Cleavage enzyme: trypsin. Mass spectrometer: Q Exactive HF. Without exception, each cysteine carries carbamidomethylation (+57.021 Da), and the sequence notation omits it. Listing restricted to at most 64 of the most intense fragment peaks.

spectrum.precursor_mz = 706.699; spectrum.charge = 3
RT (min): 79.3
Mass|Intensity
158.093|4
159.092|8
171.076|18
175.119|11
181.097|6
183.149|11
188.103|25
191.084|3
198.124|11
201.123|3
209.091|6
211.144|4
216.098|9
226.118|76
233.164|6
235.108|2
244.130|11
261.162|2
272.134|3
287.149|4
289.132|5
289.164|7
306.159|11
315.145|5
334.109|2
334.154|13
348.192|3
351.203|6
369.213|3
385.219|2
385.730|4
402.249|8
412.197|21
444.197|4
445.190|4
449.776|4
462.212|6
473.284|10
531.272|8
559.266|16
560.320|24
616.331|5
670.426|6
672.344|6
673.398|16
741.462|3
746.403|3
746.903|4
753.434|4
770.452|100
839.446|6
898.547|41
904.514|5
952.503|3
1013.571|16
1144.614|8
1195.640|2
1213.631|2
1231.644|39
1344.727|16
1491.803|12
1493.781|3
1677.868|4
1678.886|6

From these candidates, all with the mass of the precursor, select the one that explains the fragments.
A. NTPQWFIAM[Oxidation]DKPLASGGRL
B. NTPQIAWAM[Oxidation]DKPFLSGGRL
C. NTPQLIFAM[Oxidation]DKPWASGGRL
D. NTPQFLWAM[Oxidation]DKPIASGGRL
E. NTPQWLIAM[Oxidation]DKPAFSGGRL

Result: A, NTPQWFIAM[Oxidation]DKPLASGGRL. Matches among the b and y ions: 16 for A, 5 for B, 6 for C, 13 for D and 6 for E.

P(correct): 98%
Assignments: 159.092 immonium W; 183.149 internal PL-CO; 188.103 a2; 198.124 internal PQ-CO; 211.144 internal PL; 216.098 b2; 226.118 internal PQ; 244.130 internal DK; 287.149 internal QW-CO; 306.159 internal WF-CO; 315.145 internal QW; 334.109 internal AM[Oxidation]D; 334.154 internal WF; 369.213 internal PLAS; 385.219 y4-NH3; 385.730 y8 2+; 402.249 y4; 412.197 internal PQW; 449.776 y9 2+; 462.212 internal QWF; 559.266 internal PQWF; 560.320 y6; 616.331 y12 2+; 673.398 y7; 746.403 y14 2+; 746.903 y14 2+ 13C; 753.434 y8-NH3; 770.452 y8; 839.446 y15 2+; 898.547 y9; 1013.571 y10; 1213.631 y12-H2O; 1231.644 y12; 1344.727 y13; 1491.803 y14; 1677.868 y15